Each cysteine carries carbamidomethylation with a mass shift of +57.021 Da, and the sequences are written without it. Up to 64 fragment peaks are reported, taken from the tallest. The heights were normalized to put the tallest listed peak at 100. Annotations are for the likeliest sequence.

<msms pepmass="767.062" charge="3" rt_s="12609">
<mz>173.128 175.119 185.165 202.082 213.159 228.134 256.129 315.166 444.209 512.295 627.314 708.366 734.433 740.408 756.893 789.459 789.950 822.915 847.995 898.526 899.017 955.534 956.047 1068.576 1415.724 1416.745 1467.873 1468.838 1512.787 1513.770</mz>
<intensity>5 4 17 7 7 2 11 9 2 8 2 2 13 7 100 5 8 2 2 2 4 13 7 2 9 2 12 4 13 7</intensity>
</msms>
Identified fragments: 175.119 -> y1 +R, 512.295 -> y4 +SLH, 627.314 -> y5 +D, 740.408 -> y6 +L, 1068.576 -> y9 +SQL, 1415.724 -> y12 +PSY, 708.366 -> y12^2, 1512.787 -> y13 +P, 756.893 -> y13^2, 213.159 -> b2 +VL, 185.165 -> a2, 228.134 -> int. NL
Sequences that fit:
* VLANLEM[Oxidation]PPSYSQLLDSLHR (moderate, 65%)
* VLSNLEMPPSYSQLLDSLHR (very low, 20%)
More than one peptide fits the precursor and some of the fragments.
Observed mass: 2298.164 Da

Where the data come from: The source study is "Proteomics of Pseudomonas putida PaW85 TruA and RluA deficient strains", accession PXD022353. Derived from Pseudomonas putida KT2440. Experimental condition: strain: PaW85 (KT2440 isogenic); material: whole cells; genotype: rluA deletion; medium: M9 glucose + casamino acids; time: mid-log phase. Digestion was done with trypsin. Instrument of acquisition: LTQ Orbitrap XL.